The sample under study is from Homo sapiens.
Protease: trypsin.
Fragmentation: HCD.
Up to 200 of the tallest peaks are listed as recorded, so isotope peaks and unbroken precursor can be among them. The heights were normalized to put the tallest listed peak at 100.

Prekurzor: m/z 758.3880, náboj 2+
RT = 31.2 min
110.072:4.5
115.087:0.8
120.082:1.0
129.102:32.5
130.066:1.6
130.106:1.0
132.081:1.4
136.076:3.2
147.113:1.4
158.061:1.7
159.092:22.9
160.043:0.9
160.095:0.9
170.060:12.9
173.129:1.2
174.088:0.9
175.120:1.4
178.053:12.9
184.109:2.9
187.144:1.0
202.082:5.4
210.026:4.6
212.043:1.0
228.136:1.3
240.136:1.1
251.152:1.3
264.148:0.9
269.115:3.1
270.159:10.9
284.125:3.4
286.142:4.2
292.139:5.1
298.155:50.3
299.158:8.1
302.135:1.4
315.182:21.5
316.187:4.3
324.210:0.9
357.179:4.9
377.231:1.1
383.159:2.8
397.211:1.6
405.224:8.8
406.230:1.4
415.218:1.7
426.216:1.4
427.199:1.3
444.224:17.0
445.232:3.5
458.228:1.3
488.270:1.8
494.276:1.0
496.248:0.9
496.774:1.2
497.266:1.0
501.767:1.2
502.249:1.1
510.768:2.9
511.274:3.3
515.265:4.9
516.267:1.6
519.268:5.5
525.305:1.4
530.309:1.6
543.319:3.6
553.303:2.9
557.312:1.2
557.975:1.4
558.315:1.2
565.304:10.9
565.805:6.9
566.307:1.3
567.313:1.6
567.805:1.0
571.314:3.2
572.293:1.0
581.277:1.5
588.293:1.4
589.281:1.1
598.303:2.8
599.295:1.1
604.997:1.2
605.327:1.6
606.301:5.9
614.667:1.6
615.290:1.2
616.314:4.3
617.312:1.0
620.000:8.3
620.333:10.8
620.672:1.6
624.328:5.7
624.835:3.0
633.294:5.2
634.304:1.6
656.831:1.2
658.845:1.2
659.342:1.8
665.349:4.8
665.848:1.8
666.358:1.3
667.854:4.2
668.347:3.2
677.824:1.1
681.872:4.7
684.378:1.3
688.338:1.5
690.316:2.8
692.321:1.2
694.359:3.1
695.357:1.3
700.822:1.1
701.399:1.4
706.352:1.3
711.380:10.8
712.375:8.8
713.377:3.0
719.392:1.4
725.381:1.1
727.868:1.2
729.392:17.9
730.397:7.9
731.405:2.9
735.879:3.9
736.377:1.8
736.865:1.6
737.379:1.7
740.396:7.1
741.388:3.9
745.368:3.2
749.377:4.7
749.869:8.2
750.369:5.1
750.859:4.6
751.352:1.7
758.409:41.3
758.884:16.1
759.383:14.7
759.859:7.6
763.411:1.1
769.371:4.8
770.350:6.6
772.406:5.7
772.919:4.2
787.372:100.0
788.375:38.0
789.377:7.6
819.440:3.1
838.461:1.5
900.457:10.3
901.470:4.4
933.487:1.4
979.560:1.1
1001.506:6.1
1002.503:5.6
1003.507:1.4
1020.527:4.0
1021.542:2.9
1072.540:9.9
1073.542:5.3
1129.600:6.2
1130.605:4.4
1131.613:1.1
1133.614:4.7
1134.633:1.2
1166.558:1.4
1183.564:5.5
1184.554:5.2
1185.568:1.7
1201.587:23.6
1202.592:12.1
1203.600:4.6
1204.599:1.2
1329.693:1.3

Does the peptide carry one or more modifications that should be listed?
No modifications to list.

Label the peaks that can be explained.
* 787.372 = y7
* 298.155 = b2-NH3
* 788.375 = y7+i
* 1201.587 = y11
* 159.092 = immonium W
* 315.182 = b2
* 729.392 = b6
* 444.224 = b3
* 1202.592 = y11+i
* 711.380 = b6-H2O
* 900.457 = y8
* 1072.540 = y10
* 405.224 = internal IPGH
* 712.375 = b6-NH3
* 749.869 = parent-NH3^2
* 299.158 = b2-NH3+i
* 730.397 = b6+i
* 789.377 = y7+2i
* 770.350 = y7-NH3
* 1001.506 = y9
* 606.301 = internal PGHLNS
* 624.328 = b11^2
* 1002.503 = y9+i
* 1183.564 = y11-H2O
* 519.268 = internal PGHLN
* 202.082 = internal NS
* 1073.542 = y10+i
* 633.294 = y5
* 292.139 = internal PGH
* 750.369 = parent-NH3^2+i
* 515.265 = b4
* 769.371 = y7-H2O
* 665.349 = y12^2
* 749.377 = parent-H2O^2
* 1133.614 = b10
* 1203.600 = y11+2i
* 110.072 = immonium H
* 316.187 = b2+i
* 616.314 = b5
* 667.854 = b12^2
* 1020.527 = b9
* 445.232 = b3+i
* 284.125 = internal EAT-H2O
* 511.274 = b9^2+i
* 136.076 = immonium Y
* 269.115 = y2
* 624.835 = b11^2+i
* 713.377 = b6-NH3+i
* 510.768 = b9^2
* 731.405 = b6+2i
* 383.159 = y3
* 690.316 = y6
* 598.303 = b5-H2O
* 659.342 = b12-NH3^2
* 665.848 = y12^2+i
* 415.218 = internal EATI
* 516.267 = b4+i
* 567.313 = b10^2
* 406.230 = internal IPGH+i
* 302.135 = internal EAT
* 1003.507 = y9+2i
* 701.399 = a6
* 426.216 = b3-H2O
* 1329.693 = y12
* 251.152 = internal HL
* 427.199 = b3-NH3
* 228.136 = internal LN
* 658.845 = b12-H2O^2
* 501.767 = b9-H2O^2
* 656.831 = y12-NH3^2
* 1204.599 = y11+3i
* 615.290 = y5-H2O
* 502.249 = b9-NH3^2
* 599.295 = b5-NH3
* 617.312 = b5+i
* 496.248 = y4
* 160.095 = immonium W+i
* 174.088 = internal NS-CO

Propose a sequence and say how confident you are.
WKEATIPGHLNSY (good)

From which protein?
Fibronectin (FN1, P02751), residues 654 to 666.

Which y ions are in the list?
y2, y3, y4, y5, y6, y7, y8, y9, y10, y11 and y12.

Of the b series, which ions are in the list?
b2, b3, b4, b5, b6, b9, b10, b11 and b12.